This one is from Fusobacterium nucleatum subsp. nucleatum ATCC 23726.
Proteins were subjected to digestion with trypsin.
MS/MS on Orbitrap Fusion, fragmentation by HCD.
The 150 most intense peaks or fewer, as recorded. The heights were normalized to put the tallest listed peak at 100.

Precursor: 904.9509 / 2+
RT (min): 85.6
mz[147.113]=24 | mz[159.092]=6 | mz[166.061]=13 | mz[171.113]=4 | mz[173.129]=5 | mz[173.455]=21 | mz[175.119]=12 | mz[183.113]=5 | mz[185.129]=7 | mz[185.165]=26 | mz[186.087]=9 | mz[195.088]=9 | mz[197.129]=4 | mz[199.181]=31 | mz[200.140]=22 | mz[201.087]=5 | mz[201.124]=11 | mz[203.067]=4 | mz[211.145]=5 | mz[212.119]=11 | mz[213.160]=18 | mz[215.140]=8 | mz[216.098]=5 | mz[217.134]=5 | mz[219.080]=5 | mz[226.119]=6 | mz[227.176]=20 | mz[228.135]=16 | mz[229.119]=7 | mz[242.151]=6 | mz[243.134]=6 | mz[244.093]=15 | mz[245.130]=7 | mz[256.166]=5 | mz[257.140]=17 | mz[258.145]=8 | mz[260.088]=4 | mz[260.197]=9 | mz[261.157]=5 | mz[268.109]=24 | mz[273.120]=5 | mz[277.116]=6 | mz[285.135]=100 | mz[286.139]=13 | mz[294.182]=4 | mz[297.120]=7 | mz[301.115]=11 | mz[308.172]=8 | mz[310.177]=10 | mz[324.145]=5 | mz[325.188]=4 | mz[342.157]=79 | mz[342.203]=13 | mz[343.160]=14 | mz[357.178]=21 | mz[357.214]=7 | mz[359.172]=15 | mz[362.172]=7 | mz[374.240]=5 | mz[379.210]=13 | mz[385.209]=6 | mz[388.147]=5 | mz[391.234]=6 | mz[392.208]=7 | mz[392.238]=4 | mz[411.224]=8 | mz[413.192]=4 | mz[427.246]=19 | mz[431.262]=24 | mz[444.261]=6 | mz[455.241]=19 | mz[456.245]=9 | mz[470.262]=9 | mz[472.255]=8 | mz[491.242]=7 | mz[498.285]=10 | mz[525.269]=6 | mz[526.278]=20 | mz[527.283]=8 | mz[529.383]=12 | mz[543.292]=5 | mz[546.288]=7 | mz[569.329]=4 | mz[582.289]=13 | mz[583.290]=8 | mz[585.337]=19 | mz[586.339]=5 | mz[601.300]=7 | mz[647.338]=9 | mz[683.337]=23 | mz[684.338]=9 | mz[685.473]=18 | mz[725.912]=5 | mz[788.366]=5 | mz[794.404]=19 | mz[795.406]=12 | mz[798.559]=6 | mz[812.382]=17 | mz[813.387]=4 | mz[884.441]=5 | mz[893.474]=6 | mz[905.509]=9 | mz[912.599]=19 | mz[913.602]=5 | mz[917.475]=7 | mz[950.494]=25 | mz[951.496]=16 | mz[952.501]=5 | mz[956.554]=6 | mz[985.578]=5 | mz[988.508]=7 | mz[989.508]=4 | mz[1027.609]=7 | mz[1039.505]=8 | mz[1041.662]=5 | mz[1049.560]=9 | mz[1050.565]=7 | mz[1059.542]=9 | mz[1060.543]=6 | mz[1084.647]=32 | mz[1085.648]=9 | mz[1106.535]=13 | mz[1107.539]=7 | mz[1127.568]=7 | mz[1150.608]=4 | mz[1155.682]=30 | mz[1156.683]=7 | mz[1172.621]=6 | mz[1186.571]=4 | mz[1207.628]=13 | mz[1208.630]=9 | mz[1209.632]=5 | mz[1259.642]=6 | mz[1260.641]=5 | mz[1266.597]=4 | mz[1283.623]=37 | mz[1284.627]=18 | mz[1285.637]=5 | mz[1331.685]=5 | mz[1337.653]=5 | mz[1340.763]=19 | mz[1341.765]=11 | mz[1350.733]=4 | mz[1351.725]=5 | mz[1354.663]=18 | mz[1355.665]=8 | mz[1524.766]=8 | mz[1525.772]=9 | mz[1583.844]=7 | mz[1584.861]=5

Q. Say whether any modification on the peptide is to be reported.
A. Modifications to report: none.

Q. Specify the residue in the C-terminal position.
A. Lysine, written K.

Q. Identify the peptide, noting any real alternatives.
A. FHGIAPFNIETGNTYK (99%)

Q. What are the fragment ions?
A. [(147.113, "y1"), (242.151, "int. GIA"), (257.140, "a2"), (273.120, "int. TGN"), (285.135, "b2"), (286.139, "b2 13C"), (308.172, "int. HGI"), (310.177, "y2"), (324.145, "b3-H2O"), (342.157, "b3"), (343.160, "b3 13C"), (357.178, "int. NIE"), (359.172, "int. PFN"), (379.210, "int. HGIA"), (411.224, "y3"), (427.246, "a4"), (455.241, "b4"), (456.245, "b4 13C"), (472.255, "int. PFNI"), (498.285, "a5"), (525.269, "y4"), (526.278, "b5"), (527.283, "b5 13C"), (582.289, "y5"), (583.290, "y5 13C"), (601.300, "int. PFNIE"), (683.337, "y6"), (684.338, "y6 13C"), (812.382, "y7"), (813.387, "y7 13C"), (884.441, "b8"), (1039.505, "y9"), (1186.571, "y10"), (1266.597, "y11-NH3"), (1283.623, "y11"), (1284.627, "y11 13C"), (1285.637, "y11 13C2"), (1354.663, "y12"), (1355.665, "y12 13C"), (1524.766, "y14"), (1525.772, "y14 13C")]
Further peaks fit a co-eluting peptide: VLSDGQGTVGVFTDGNLK, charge 2, m/z 903.97; its peaks: b2 213.160, y2 260.197, y3 374.240, y4 431.262, y5 546.288, y6 647.338, y7 794.404, y8 893.474, y9 950.494, y10 1049.560, y11 1150.608, y12 1207.628